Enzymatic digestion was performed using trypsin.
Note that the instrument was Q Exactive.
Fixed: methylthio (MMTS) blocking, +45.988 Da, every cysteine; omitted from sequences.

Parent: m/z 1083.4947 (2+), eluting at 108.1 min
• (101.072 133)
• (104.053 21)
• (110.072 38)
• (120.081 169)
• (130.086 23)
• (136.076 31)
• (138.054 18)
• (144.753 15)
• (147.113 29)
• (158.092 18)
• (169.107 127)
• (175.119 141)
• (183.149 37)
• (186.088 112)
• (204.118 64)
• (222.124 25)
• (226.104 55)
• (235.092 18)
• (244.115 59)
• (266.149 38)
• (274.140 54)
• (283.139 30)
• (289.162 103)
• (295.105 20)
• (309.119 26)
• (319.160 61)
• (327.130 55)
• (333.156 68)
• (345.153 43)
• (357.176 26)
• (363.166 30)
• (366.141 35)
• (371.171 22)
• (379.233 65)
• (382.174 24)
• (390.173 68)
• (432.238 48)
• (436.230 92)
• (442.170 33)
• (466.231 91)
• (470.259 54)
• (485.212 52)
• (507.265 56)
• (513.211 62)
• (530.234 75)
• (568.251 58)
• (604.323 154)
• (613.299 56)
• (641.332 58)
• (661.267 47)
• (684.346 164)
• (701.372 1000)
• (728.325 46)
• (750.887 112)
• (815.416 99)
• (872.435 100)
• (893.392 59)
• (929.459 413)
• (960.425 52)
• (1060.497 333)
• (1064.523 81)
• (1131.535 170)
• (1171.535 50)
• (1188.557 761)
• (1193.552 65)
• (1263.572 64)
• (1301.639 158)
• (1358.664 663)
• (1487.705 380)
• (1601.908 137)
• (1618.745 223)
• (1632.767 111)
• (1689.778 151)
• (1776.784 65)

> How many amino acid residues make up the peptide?
Length: 22 residues.

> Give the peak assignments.
- immonium Q, 101.072
- immonium M, 104.053
- immonium F, 120.081
- y1-NH3, 158.092
- y1, 175.119
- int GQ, 186.088
- int PPA, 266.149
- y2, 289.162
- b3, 333.156
- int EGLG, 357.176
- b4, 390.173
- y3, 436.230
- y4, 507.265
- b6-H2O, 530.234
- y5, 604.323
- y6-NH3, 684.346
- y6, 701.372
- y7, 815.416
- y8, 872.435
- y9, 929.459
- b10-H2O, 960.425
- y10, 1060.497
- y11, 1131.535
- y12-NH3, 1171.535
- y12, 1188.557
- y13, 1301.639
- y14, 1358.664
- y15, 1487.705
- y16, 1618.745
- y17, 1689.778

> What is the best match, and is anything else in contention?
FGQGSAMEGLGAMGGNPPAFNR - 99%

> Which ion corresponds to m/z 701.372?
For m/z 701.372, the assignment is y6: the last 6 residues (PPAFNR), charge 1+.

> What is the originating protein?
Non-POU domain-containing octamer-binding protein (NONO, A0A8V0YZ19), residues 478 to 499 (shared; other genes: 1).

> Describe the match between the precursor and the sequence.
Calc. m/z 1083.4964, error -1.6 ppm.

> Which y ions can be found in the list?
y1, y2, y3, y4, y5, y6, y7, y8, y9, y10, y11, y12, y13, y14, y15, y16 and y17.